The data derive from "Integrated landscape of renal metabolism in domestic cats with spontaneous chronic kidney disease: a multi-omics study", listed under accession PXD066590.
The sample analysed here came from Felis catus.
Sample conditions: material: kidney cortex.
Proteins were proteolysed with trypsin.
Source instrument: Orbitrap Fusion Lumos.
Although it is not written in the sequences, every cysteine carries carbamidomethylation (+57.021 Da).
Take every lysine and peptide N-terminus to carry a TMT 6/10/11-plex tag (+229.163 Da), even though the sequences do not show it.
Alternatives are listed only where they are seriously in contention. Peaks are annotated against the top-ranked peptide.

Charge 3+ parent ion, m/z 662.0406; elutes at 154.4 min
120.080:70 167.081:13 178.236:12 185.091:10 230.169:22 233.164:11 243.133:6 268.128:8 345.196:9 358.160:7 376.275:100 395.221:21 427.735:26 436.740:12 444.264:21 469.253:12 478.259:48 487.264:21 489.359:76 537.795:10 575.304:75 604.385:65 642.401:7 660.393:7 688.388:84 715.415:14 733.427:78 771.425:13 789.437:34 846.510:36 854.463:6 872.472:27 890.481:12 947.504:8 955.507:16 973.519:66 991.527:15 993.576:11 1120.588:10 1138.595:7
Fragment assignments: 376.275 y1 | 489.359 y2 | 604.385 y3 | 733.427 y4 | 846.510 y5 | 993.576 y6 | 345.196 b1 | 444.264 b2 | 575.304 b3 | 688.388 b4 | 789.437 b5 | 890.481 b6 | 991.527 b7 | 1138.595 b8 | 715.415 y4-H2O | 771.425 b5-H2O | 872.472 b6-H2O | 973.519 b7-H2O | 1120.588 b8-H2O | 660.393 a4 | 243.133 int(LE) | 358.160 int(LED) | 120.080 Imm-F | 230.169 cleaved tag
Candidate: DVMLTTTFLEDIK
How sure: high
Mods: only the fixed ones
Molecular formula: C84[13C]8H152N16[15N]2O27S
Calculated mass: 1983.1004 Da
Backbone bonds with an ion: 12 of 12
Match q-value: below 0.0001